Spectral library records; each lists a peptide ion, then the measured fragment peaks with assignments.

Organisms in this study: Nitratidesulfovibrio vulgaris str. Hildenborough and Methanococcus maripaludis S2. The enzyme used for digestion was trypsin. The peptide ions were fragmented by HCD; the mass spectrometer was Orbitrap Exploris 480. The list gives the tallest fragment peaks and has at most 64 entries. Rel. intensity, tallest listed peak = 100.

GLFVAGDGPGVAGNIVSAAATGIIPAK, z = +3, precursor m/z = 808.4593
- 104.053 ... 16
- 110.072 ... 18
- 120.081 ... 84 <F immonium>
- 129.103 ... 51 <y1-H2O>
- 136.076 ... 38
- 143.118 ... 11 <a2>
- 147.114 ... 15 <y1>
- 157.134 ... 43
- 171.114 ... 11 <b2>
- 173.093 ... 14
- 175.120 ... 11
- 185.129 ... 47
- 185.166 ... 13
- 201.125 ... 14 <y2-NH3>
- 213.162 ... 11
- 228.136 ... 14 <internal VAG>
- 246.158 ... 14
- 256.167 ... 27
- 272.164 ... 11 <internal TGI>
- 312.155 ... 10
- 315.205 ... 64 <y3>
- 318.182 ... 33 <b3>
- 357.215 ... 11
- 417.255 ... 18 <b4>
- 428.291 ... 14 <y4>
- 488.288 ... 13 <b5>
- 530.309 ... 18
- 554.283 ... 10
- 598.399 ... 18 <y6>
- 629.357 ... 20
- 629.852 ... 21
- 630.372 ... 14
- 663.349 ... 13
- 699.458 ... 16
- 706.890 ... 10
- 743.460 ... 11
- 768.426 ... 15
- 770.489 ... 22 <y8>
- 798.939 ... 16
- 814.497 ... 13
- 838.425 ... 12
- 841.526 ... 22 <y9>
- 872.827 ... 14
- 895.458 ... 28
- 909.461 ... 10
- 912.552 ... 13 <y10>
- 945.544 ... 15
- 946.542 ... 20
- 947.559 ... 18
- 970.503 ... 16 <b11>
- 972.542 ... 18
- 999.584 ... 46 <y11>
- 1065.563 ... 11
- 1098.654 ... 26 <y12>
- 1212.610 ... 20 <b14>
- 1223.564 ... 13
- 1256.696 ... 15
- 1257.694 ... 56
- 1258.694 ... 100
- 1319.491 ... 10
- 1325.691 ... 11 <b15>
- 1359.739 ... 11
- 1371.642 ... 12
- 1430.767 ... 16
Est. probability: 90%